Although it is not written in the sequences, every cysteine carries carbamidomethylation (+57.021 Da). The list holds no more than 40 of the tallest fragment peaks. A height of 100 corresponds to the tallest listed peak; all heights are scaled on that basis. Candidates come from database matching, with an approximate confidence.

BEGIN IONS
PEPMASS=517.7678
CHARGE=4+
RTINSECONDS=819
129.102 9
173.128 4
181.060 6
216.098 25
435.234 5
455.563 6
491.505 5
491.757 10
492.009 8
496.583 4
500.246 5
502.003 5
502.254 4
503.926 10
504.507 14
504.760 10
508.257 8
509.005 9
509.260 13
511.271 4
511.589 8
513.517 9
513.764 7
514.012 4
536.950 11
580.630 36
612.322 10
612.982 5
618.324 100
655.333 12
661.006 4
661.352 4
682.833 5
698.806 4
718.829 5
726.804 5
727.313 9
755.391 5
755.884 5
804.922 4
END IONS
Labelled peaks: {"216.10": "b2", "435.23": "y3", "503.93": "y12(3+)", "536.95": "y13(3+)", "580.63": "y14(3+)", "618.32": "y15(3+)", "661.01": "y16(3+)", "755.39": "y12(2+)", "804.92": "y13(2+)"}
Ranked matches:
* SQLMVHQRTHTGEKPYR: 90%
Formula: C88H142N30O26S
Monoisotopic mass: 2067.0432 Da
Bonds covered: 6 of 16
Observed mass: 2067.042 Da
Stretches of unproven order: H6-K14, P15-R17

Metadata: Sample conditions: run type: standard. Peptide fragmentation: HCD. Material: synthetic peptides.